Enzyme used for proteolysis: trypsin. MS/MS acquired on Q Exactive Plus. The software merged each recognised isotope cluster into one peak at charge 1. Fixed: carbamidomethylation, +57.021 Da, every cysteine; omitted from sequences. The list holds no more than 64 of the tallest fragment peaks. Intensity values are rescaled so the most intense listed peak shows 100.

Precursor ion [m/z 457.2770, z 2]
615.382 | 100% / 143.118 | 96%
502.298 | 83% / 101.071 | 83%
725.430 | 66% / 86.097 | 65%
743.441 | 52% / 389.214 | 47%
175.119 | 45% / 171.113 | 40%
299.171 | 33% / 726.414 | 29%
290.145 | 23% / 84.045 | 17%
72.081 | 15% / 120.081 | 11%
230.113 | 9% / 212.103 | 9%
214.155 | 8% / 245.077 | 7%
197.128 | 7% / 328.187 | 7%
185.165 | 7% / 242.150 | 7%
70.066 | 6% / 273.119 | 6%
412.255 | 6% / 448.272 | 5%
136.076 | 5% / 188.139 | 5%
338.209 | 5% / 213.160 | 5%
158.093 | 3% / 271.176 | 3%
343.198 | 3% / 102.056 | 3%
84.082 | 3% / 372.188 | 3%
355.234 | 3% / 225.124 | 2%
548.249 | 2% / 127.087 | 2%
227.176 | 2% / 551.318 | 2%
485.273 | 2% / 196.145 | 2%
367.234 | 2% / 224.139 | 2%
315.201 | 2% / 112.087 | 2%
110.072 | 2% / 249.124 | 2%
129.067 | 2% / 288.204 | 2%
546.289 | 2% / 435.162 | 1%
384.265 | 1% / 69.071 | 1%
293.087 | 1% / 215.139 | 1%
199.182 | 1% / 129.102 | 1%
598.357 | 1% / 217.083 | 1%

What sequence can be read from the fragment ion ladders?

The neutral mass of the precursor (m/z 457.2770, 2+) is 912.539 Da.

y ladder (C-terminus first), start = water + proton (19.018):
y1 175.119: +156.101 = R
y2 290.145: +115.026 = D
y3 389.214: +99.069 = V
y4 502.298: +113.084 = L/I
y5 615.382: +113.084 = L/I
y6 743.441: +128.059 = Q
Delta (MH+ - last y): 170.11 = a gap consistent with A + V, or G + L/I

The b series goes from the N-terminus, and its starting value is a proton (1.007):
b2 171.113: +170.106 = a gap consistent with A + V, or G + L/I
b3 299.171: +128.058 = Q
b4 412.255: +113.084 = L/I

These singly charged ions give only part of the sequence: [170.106]QLLVDR. Each L may be isoleucine.

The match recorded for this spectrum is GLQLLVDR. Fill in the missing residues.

170.106 = GL (calculated 170.106)
The whole peptide comes to 912.539 Da, against 912.539 measured.

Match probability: 99%
Marked peaks: 72.081 [imm V] | 84.045 [imm Q-NH3] | 86.097 [imm L/I] | 101.071 [imm Q] | 112.087 [imm R-NH3] | 143.118 [a2] | 158.093 [y1-NH3] | 171.113 [b2] | 175.119 [y1] | 185.165 [int(LV-CO)] | 199.182 [int(LL-CO)] | 213.160 [int(LV)] | 214.155 [int(LQ-CO)] | 227.176 [int(LL)] | 242.150 [int(LQ)] | 271.176 [a3] | 273.119 [y2-NH3] | 290.145 [y2] | 299.171 [b3] | 328.187 [int(LVD)] | 355.234 [int(LQL)] | 372.188 [y3-NH3] | 389.214 [y3] | 412.255 [b4] | 448.272 [parent-H2O^2] | 485.273 [y4-NH3] | 502.298 [y4] | 598.357 [y5-NH3] | 615.382 [y5] | 725.430 [y6-H2O] | 726.414 [y6-NH3] | 743.441 [y6]